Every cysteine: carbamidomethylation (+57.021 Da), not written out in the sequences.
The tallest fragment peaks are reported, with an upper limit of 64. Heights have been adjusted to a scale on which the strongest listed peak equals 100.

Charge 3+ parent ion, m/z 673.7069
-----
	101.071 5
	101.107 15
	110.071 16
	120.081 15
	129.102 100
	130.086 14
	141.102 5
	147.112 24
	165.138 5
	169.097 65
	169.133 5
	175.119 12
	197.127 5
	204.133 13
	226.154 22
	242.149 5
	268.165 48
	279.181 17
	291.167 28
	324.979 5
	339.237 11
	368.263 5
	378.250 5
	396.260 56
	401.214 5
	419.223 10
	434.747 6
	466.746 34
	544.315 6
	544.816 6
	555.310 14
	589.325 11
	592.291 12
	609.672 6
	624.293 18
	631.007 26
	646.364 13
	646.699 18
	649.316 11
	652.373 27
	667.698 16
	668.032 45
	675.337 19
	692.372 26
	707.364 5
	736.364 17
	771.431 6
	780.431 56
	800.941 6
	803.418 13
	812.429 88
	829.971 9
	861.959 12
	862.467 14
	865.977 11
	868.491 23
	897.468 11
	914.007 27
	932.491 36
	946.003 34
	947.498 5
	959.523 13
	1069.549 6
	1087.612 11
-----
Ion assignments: 101.071 (imm. Q), 101.107 (a(1)), 110.071 (imm. H), 129.102 (y(1)-H2O), 130.086 (y(1)-NH3), 141.102 (PA-CO internal), 147.112 (y(1)), 169.097 (PA internal), 169.133 (VP-CO internal), 197.127 (VP internal), 204.133 (y(2)), 226.154 (b(2)), 242.149 (IQ internal), 268.165 (PAV internal), 279.181 (b(3)-H2O), 291.167 (y(3)), 339.237 (PLK internal), 368.263 (a(4)), 378.250 (b(4)-H2O), 396.260 (b(4)), 401.214 (y(4)-H2O), 419.223 (y(4)), 434.747 (y(9)-CH4SO(2+)), 466.746 (y(9)(2+)), 544.315 (b(10)(2+)), 544.816 (b(10)(2+) M+1), 555.310 (PLKTD internal), 589.325 (y(6)), 631.007 (y(18)(3+)), 652.373 (p-CH4SO(3+)), 667.698 (p-H2O(3+)), 668.032 (p-NH3(3+)), 692.372 (PLKTDH internal), 707.364 (y(13)(2+)), 736.364 (y(7)), 771.431 (y(8)-CH4SO), 780.431 (y(15)-CH4SO(2+)), 800.941 (b(15)(2+)), 803.418 (y(15)-H2O(2+)), 812.429 (y(15)(2+)), 861.959 (y(16)(2+)), 862.467 (y(16)(2+) M+1), 868.491 (y(9)-CH4SO), 897.468 (y(17)(2+)), 914.007 (y(18)-CH4SO(2+)), 932.491 (y(9)), 946.003 (y(18)(2+)), 1069.549 (y(10)), 1087.612 (b(10))
Suggested sequence: KPAVPLKTDHPVM[+15.9949]GIQSGK
Posterior probability: 99%
PTMs: oxidation on M13 | Source protein: Enkurin (ENKUR, Q8TC29) | Location: 85-103 | Species: Homo sapiens | Measured neutral mass: 2018.099 Da | Order not shown by the fragments: P5-L6, K7-D9, P11-V12, G14-I15

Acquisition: Species of origin: Homo sapiens. Experimental condition: material: ejaculated spermatozoa. Digest: trypsin. Fragmented using HCD.